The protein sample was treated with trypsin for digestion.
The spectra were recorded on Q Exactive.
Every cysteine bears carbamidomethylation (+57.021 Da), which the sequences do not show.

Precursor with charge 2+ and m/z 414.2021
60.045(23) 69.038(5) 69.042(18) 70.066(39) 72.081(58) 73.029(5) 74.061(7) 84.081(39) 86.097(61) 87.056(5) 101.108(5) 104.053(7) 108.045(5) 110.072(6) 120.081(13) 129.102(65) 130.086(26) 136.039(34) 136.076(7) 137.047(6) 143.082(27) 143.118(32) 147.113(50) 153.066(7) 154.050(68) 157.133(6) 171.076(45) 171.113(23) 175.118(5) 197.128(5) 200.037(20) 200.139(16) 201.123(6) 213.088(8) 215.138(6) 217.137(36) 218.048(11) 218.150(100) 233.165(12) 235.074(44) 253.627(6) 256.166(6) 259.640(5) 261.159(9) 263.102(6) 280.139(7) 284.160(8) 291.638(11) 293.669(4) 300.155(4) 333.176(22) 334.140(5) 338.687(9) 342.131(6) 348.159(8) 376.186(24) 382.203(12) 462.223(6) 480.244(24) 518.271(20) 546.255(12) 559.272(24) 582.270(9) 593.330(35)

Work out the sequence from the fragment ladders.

The 2+ precursor ion, m/z 414.2021, has neutral mass 826.390 Da.

y ladder as read from the C-terminus, with water plus a proton (19.018) as the base:
y1 147.113: +128.095 = K
y2 218.150: +71.037 = A
y3 333.176: +115.026 = D
y4 480.244: +147.068 = F
y5 593.330: +113.086 = L/I
Taking the last y ion from MH+ leaves 234.07 = a gap, perhaps M(+15.99) + S

We read the b series from the N-terminus, starting from a proton (1.007):
b2 235.074: +234.067 = a gap, perhaps M(+15.99) + S
b3 348.159: +113.085 = L/I

Together the steps give [234.067 Da]LFDAK, with each open stretch written as its mass. Mass does not tell L from I, so L stands for either.

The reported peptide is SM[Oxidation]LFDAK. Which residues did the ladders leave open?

234.067 = SM[Oxidation] (calculated 234.067)
Whole peptide: calculated 826.389 Da, measured 826.390.

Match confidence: 99%
Fragment annotation:
a1 60.045
imm K-17 84.081
imm L/I 86.097
imm K 101.108
imm M 104.053
imm F 120.081
y1-18 129.102
y1-17 130.086
y1 147.113
b2-64 171.076
y2-18 200.139
y2-17 201.123
y2 218.150
b2 235.074
b3-64 284.160
y3 333.176
FDA internal 334.140
b3 348.159
LFD internal 376.186
precursor-64^2 382.203
y4 480.244
b5-64 546.255
y5 593.330